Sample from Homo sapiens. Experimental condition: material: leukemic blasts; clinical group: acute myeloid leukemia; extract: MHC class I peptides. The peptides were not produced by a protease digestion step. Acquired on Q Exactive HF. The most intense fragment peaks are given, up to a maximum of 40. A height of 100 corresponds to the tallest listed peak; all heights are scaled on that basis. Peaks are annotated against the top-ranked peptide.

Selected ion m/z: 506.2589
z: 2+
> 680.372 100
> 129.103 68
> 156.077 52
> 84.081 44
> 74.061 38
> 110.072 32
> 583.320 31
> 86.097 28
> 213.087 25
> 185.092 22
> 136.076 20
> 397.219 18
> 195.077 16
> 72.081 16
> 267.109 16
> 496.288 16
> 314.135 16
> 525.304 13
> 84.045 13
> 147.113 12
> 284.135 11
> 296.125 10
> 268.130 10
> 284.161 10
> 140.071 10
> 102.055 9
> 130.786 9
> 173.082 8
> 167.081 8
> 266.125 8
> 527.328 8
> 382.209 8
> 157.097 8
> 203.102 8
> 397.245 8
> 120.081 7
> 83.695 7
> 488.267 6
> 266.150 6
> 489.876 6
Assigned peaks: 72.081 imm. V, 74.061 imm. T, 84.045 imm. E-H2O, 86.097 imm. L/I, 102.055 a1, 110.072 imm. H, 156.077 y1, 157.097 PS-CO internal, 167.081 PS-H2O internal, 185.092 PS internal, 203.102 a2, 213.087 b2-H2O, 266.125 y2-H2O, 266.150 PSV-H2O internal, 267.109 y2-NH3, 284.135 y2, 284.161 PSV internal, 314.135 b3-H2O, 382.209 y7-H2O++, 397.219 y3, 397.245 PSVI internal, 496.288 y4, 525.304 PSVIQ internal, 583.320 y5, 680.372 y6
Candidate sequences: {"ETTPSVIQH": "99%"}
Modified residues: none
Error: -0.0 ppm
Intensity explained: 68%
Bonds covered: 6 of 8
Source protein: BCL-6 corepressor (BCOR, Q6W2J9)
Protein positions: 589-597
Protein's organism: Homo sapiens
Precursor neutral mass: 1010.503 Da
Residues whose order the peaks leave open: E1-T3